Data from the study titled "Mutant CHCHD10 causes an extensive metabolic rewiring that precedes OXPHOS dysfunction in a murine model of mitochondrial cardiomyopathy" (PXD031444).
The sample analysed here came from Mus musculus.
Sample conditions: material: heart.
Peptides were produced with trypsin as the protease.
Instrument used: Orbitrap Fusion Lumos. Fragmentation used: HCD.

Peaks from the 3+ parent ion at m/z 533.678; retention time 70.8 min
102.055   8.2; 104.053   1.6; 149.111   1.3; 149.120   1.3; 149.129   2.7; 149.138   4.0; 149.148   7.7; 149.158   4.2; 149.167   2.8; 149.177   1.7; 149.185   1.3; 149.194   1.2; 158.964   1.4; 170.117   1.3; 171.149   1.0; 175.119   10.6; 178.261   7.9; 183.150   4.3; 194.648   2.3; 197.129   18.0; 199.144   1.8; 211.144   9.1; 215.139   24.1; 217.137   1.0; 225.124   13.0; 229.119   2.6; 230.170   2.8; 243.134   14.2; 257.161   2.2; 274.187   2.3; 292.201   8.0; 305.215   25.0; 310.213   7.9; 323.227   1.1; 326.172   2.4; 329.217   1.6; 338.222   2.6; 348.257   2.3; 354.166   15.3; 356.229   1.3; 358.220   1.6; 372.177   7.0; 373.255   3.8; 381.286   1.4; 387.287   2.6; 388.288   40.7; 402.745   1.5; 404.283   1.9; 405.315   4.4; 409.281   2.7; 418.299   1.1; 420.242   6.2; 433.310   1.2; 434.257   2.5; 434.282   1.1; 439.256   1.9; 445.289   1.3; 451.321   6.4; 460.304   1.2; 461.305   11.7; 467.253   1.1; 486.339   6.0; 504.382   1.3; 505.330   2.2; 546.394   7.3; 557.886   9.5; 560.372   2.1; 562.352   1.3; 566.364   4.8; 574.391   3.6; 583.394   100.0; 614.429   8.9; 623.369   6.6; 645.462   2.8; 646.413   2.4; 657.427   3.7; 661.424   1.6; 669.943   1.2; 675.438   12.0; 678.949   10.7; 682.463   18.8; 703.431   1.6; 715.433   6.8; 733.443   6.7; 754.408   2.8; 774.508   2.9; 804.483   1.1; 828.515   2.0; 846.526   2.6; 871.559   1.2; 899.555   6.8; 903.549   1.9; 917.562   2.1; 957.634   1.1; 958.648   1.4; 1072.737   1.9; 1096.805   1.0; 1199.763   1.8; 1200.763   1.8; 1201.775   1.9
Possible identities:
  ELELK(tmtpro)VPLVVR (99%)
Formula: C68[13C]7H132N16[15N]2O19 | Calculated mass: 1598.0092 Da | Backbone bonds with an ion: 9 of 10 | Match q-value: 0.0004 | Protein match: Succinate--CoA ligase [GDP-forming] subunit beta, mitochondrial (Suclg2, Q9Z2I8)
Ion assignments: 175.119 y1 | 274.187 y2 | 373.255 y3 | 486.339 y4 | 583.394 y5 | 292.201 y5 2+ | 682.463 y6 | 557.886 y7 2+ | 614.429 y8 2+ | 678.949 y9 2+ | 243.134 b2 | 372.177 b3 | 917.562 b5 | 257.161 y2-NH3 | 356.229 y3-NH3 | 566.364 y5-NH3 | 669.943 y9-H2O 2+ | 225.124 b2-H2O | 354.166 b3-H2O | 467.253 b4-H2O | 899.555 b5-H2O | 102.055 a1 | 215.139 a2 | 171.149 int(VV-CO) | 183.150 int(PL-CO) | 197.129 int(VP) | 199.144 int(VV) | 211.144 int(PL) | 310.213 int(VPL) | 409.281 int(VPLV) | 546.394 int(LK(tmtpro)) | 645.462 int(LK(tmtpro)V) | 657.427 int(ELK(tmtpro)-H2O) | 675.438 int(ELK(tmtpro)) | 774.508 int(ELK(tmtpro)V) | 305.215 tag ion